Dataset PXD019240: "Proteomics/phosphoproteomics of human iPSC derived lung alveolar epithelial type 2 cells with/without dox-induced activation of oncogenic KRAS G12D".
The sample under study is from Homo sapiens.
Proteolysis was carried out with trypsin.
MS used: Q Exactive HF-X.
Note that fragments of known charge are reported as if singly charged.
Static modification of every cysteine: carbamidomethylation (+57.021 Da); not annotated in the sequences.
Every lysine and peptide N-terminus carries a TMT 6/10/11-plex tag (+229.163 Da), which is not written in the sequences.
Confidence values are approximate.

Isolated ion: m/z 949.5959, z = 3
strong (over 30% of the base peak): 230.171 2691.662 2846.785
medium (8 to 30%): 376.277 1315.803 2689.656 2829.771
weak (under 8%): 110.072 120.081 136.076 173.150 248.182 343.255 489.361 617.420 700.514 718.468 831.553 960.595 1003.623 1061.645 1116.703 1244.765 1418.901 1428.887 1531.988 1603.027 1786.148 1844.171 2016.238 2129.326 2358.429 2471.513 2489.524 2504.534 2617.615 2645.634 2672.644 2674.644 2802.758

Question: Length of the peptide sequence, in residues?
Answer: Its length is 17 residues.

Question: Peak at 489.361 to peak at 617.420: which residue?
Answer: Subtraction gives 128.059, which matches the residue mass of glutamine (Q) (128.059).

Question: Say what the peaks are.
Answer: parent = 2846.79 | cleaved tag = 230.17 | y1 = 376.28 | b8 = 1315.80 | b10 = 1786.15 | b12 = 2016.24 | y8 = 1418.90 | b7 = 1244.77 | b15 = 2358.43 | y4 = 718.47 | b6 = 1116.70 | y7 = 1061.65 | b9 = 1428.89 | y2 = 489.36 | b5 = 1003.62 | y10 = 1603.03 | b13 = 2129.33 | y5 = 831.55 | y9 = 1531.99 | y3 = 617.42 | b16 = 2471.51 | b1 = 343.26 | y6 = 960.60 | b2 = 700.51 | y16 = 2504.53 | y12 = 1844.17

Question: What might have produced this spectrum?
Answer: LKSSELQAIKTELTQIK (confidence 99%)